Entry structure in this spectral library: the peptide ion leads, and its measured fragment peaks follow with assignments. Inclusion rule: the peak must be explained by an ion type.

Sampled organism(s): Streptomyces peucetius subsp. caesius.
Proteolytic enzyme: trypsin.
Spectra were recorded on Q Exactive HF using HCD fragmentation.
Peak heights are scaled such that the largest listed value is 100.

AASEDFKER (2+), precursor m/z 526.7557
84.081[11] = immonium K-NH3|102.056[8] = immonium E|112.087[11] = immonium R-NH3|115.087[100] = a2|120.081[8] = immonium F|
143.082[65] = b2|159.077[9] = int(AS)|175.119[49] = y1|189.087[23] = int(SE-CO)|212.103[13] = b3-H2O|
217.082[18] = int(SE)|230.114[16] = b3|290.166[13] = y4²⁺|304.162[18] = y2|332.110[18] = int(SED)|
347.679[14] = y5²⁺|403.196[20] = y6-H2O²⁺|412.202[9] = y6²⁺|432.257[21] = y3|446.713[13] = y7-H2O²⁺|
455.718[64] = y7²⁺|482.230[6] = y8-H2O²⁺|491.236[31] = y8²⁺|579.325[53] = y4|694.352[62] = y5|
805.382[8] = y6-H2O|823.400[22] = y6|910.427[48] = y7
P(correct): 99%

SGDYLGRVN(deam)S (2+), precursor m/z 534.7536
86.097[67] = immonium L/I|112.087[11] = immonium R-NH3|117.066[23] = a2|136.076[100] = immonium Y|145.061[64] = b2|
214.130[9] = int(GR)|221.077[9] = y2|260.088[90] = b3|313.199[9] = int(GRV)|327.215[10] = int(LGR)|
428.226[46] = int(GRVN(deam))|646.355[71] = y6|749.358[10] = b7|809.415[23] = y7
P(correct): 95%